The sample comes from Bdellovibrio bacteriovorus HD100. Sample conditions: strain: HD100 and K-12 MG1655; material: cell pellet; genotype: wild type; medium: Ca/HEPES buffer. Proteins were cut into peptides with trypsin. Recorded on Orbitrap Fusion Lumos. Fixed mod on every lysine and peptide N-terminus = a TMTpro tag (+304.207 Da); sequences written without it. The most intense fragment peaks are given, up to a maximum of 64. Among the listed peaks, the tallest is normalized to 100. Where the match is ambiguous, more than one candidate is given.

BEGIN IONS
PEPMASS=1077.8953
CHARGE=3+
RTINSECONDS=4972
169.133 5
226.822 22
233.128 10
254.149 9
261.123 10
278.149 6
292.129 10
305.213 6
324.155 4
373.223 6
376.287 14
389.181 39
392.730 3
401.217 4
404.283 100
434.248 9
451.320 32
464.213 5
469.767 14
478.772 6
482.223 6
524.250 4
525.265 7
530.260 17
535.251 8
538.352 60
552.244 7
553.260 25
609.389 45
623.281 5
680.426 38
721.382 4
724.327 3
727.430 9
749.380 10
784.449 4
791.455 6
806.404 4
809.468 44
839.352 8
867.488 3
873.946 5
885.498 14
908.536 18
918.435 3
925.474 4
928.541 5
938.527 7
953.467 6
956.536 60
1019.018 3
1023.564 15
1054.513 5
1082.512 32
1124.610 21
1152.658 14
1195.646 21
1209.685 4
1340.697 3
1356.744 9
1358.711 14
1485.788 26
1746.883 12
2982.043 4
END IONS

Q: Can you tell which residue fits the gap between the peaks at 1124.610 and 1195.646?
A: The difference is 71.036, which corresponds to alanine (A), residue mass 71.037.

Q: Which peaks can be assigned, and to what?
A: 404.283 b1+, 956.536 b7+, 538.352 y2+, 609.389 y3+, 809.468 y5+, 389.181 internal PYQ, 680.426 y4+, 451.320 y1+, 1485.788 b12+, 553.260 internal PPEGTA, 1124.610 y8+, 1195.646 y9+, 908.536 y6+, 530.260 internal PVGFE, 1023.564 y7+, 1152.658 b9+, 376.287 a1+, 885.498 b6+, 1358.711 y10+, 1746.883 y13+, 261.123 internal PY, 292.129 internal YQ, 233.128 internal PY-CO, 254.149 internal PVG, 727.430 b4+, 1356.744 b11+, 552.244 internal PYQY, 938.527 b7-H2O+, 482.223 internal PPEGT, 305.213 whole tag, 791.455 y5-H2O+, 623.281 internal PYQYA, 464.213 internal QYAT, 873.946 y13++, 928.541 a7+, 784.449 b5+, 1209.685 b10+, 401.217 internal PVGF, 324.155 internal PPE, 867.488 b6-H2O+, 1340.697 y10-H2O+, 724.327 internal PYQYAT

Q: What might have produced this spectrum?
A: VPPEGTAPVGFEPYQYATDVEAASK
Est. probability: 0.99
Alternatives: none in contention

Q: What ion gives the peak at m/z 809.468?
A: At m/z 809.468: y5+, corresponding to the last 5 residues (EAASK), charge 1+.